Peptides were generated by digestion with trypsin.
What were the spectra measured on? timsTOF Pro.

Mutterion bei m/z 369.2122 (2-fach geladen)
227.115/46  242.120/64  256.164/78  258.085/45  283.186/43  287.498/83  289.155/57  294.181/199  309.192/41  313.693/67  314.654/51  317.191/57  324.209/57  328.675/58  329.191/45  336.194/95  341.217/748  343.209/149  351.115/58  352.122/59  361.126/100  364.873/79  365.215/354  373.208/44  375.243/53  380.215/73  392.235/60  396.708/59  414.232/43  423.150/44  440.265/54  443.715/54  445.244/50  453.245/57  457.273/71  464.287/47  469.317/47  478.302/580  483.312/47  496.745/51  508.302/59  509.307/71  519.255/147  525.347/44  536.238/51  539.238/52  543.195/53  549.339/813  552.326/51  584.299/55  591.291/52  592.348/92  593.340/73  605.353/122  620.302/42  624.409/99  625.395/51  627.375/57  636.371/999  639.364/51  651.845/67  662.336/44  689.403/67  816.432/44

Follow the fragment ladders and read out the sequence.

With m/z 369.2122 and charge 2+, the precursor has a neutral mass of 736.410 Da.

y ions in order from the C-terminus, measured from water plus a proton (19.018):
y2 294.181: +275.163 = a gap that fits F + K (order open)
y3 365.215: +71.034 = A
y4 478.302: +113.087 = L/I
y5 549.339: +71.037 = A
y6 636.371: +87.032 = S
Subtract the last y ion from the whole peptide (MH+): 101.05 = T

These singly charged ions give only part of the sequence: TSALA(275.163 Da). Each L may be isoleucine.

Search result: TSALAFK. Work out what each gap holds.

275.163 = FK (calculated 275.163)
Calculated mass 736.412 Da; observed 736.410 Da.

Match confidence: 0.99
Fragment annotation: 294.181 -> y2, 365.215 -> y3, 478.302 -> y4, 549.339 -> y5, 636.371 -> y6, 373.208 -> b4, 256.164 -> ALA internal